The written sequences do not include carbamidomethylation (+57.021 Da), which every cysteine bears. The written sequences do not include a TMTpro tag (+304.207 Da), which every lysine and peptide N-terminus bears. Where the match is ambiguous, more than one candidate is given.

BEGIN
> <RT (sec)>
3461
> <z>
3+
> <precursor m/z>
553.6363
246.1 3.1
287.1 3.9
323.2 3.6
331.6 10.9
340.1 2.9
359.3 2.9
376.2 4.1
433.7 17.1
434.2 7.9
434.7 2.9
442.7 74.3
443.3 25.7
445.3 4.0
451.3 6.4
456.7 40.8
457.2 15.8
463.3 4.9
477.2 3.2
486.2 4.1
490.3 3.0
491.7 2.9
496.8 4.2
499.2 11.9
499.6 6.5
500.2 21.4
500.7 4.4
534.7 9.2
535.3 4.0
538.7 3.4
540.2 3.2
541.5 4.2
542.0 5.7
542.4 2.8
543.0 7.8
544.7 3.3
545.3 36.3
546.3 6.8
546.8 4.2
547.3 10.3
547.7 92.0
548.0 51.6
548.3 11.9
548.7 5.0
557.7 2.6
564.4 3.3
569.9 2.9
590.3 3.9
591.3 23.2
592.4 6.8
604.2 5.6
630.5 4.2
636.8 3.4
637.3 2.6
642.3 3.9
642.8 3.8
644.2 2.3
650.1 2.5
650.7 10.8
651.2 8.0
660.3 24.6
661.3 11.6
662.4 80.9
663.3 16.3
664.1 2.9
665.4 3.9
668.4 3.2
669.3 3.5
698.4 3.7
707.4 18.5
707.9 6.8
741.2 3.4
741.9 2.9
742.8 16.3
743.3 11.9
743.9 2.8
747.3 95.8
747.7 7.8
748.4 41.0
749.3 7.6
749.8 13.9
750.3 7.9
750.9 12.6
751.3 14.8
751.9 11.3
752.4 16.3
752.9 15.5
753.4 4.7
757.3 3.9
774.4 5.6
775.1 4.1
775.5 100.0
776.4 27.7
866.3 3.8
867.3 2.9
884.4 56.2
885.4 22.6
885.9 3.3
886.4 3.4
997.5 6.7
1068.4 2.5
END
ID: ASQALHSDWLAR
Confidence: 99%
Modifications: only the fixed ones | Molecular formula: C67[13C]7H116N20[15N]2O21 | Precursor mass error: +0.6 ppm | Explained intensity: 62% | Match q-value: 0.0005 | Measured neutral mass: 1657.887 Da
Matched peaks: y2 (246.1) | y3 (359.3) | b1 (376.2) | y7-H2O++ (433.7) | y7++ (442.7) | b6++ (456.7) | b2 (463.3) | y8++ (499.2) | b7++ (500.2) | y9++ (534.7) | y4 (545.3) | y4 isotope (546.3) | prec-H2O+++ (547.7) | b3 (591.3) | b3 isotope (592.4) | b9++ (650.7) | y5 (660.3) | y5 isotope (661.3) | b4 (662.4) | b4 isotope (663.3) | b10++ (707.4) | b11++ (742.8) | y6 (747.3) | b5 (775.5) | b5 isotope (776.4) | y7 (884.4) | y7 isotope (885.4) | y8 (997.5)

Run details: Material from Macaca mulatta was analysed. Experimental condition: run type: fraction series; material: seminal fluid; mixed conditions: pre-THC, moderate THC, heavy THC and post-discontinuation samples plus pooled reference. Peptides were produced with trypsin as the protease. Instrument = Orbitrap Fusion. Expect fragment mass errors of up to 0.5 m/z.